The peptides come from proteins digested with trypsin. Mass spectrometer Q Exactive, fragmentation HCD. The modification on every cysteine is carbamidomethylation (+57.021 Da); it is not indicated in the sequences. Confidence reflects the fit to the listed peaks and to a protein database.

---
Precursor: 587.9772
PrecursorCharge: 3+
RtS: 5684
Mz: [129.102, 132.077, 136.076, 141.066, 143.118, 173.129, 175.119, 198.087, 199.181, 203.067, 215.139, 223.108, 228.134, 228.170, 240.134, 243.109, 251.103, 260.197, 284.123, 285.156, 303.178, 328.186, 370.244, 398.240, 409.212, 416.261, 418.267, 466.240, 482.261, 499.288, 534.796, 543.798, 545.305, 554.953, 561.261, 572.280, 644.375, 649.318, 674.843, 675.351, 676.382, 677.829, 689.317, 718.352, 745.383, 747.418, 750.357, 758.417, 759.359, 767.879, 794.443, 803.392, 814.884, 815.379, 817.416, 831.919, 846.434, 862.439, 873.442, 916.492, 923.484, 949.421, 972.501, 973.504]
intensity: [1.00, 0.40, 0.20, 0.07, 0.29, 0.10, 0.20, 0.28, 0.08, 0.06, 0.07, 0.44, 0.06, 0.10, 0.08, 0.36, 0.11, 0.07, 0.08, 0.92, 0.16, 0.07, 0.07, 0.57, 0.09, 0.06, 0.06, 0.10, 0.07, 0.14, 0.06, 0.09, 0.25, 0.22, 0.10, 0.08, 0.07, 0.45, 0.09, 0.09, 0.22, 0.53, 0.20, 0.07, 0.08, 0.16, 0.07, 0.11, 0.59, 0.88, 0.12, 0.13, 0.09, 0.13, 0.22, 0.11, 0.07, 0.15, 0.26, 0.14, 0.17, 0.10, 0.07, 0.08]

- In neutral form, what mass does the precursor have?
  1760.910 Da. Working: subtract the proton mass 1.00728 from the m/z, then multiply by 3.

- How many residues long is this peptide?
  A total of 15 residues.

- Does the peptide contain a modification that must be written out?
  The answer is no.

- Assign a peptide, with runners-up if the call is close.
  VKGEFDAVVKQEEQR
Probability correct: 99%
Alternative assignments: nothing close

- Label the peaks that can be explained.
  767.879 (y13^2), 759.359 (y13-17^2), 554.953 (y14^3), 817.416 (y6), 175.119 (y1), 689.317 (y5), 303.178 (y2), 916.492 (y7), 831.919 (y14^2), 561.261 (y4), 228.170 (b2), 409.212 (y6^2), 543.798 (y9^2), 674.843 (y11^2), 846.434 (b8), 534.796 (y9-18^2)